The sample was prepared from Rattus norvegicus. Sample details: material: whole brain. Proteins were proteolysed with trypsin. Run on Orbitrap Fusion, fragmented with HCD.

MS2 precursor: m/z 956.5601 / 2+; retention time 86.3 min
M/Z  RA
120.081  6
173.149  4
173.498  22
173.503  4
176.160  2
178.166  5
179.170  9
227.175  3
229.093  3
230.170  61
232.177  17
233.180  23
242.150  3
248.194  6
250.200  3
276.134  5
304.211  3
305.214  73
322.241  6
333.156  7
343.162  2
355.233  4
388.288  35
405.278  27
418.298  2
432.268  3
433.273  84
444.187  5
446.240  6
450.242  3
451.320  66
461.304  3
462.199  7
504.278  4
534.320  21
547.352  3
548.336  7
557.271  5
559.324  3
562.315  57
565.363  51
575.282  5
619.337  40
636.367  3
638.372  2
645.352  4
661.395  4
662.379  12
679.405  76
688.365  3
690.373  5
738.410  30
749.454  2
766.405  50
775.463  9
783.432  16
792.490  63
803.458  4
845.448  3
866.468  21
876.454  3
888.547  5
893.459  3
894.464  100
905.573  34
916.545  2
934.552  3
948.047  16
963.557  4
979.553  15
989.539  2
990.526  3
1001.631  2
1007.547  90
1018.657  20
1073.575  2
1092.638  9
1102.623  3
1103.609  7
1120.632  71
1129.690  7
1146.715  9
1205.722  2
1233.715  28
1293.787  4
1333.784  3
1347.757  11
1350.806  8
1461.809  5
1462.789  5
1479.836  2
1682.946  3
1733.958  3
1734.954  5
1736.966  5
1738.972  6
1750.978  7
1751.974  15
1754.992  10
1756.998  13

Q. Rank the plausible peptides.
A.
1) [+304.2071]-QEGFQLLLNNK[+304.2071] (confidence 99%)

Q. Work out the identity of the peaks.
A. [(120.081, "imm. F"), (227.175, "int LL"), (229.093, "int NN"), (242.150, "int QL"), (276.134, "int FQ"), (305.214, "intact tag"), (333.156, "int GFQ"), (355.233, "int QLL"), (405.278, "a1"), (433.273, "b1"), (446.240, "int GFQL"), (451.320, "y1"), (462.199, "int EGFQ"), (534.320, "a2"), (547.352, "y2-H2O"), (548.336, "y2-NH3"), (562.315, "b2"), (565.363, "y2"), (619.337, "b3"), (661.395, "y3-H2O"), (662.379, "y3-NH3"), (679.405, "y3"), (738.410, "a4"), (766.405, "b4"), (775.463, "y4-NH3"), (792.490, "y4"), (866.468, "a5"), (876.454, "b5-H2O"), (888.547, "y5-NH3"), (894.464, "b5"), (905.573, "y5"), (948.047, "precursor-NH3++"), (979.553, "a6"), (989.539, "b6-H2O"), (990.526, "b6-NH3"), (1001.631, "y6-NH3"), (1007.547, "b6"), (1018.657, "y6"), (1092.638, "a7"), (1102.623, "b7-H2O"), (1103.609, "b7-NH3"), (1120.632, "b7"), (1129.690, "y7-NH3"), (1146.715, "y7"), (1205.722, "a8"), (1233.715, "b8"), (1293.787, "y8"), (1333.784, "y9-NH3"), (1347.757, "b9"), (1350.806, "y9"), (1461.809, "b10"), (1479.836, "y10")]

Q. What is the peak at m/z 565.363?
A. Peak at m/z 565.363, assigned y2: the last 2 residues (NK), charge 1+.

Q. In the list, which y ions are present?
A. y1, y2, y3, y4, y5, y6, y7, y8, y9 and y10.

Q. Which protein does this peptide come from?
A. Regulator of microtubule dynamics protein 3 (Rmdn3, Q66H15), residues 258 to 268.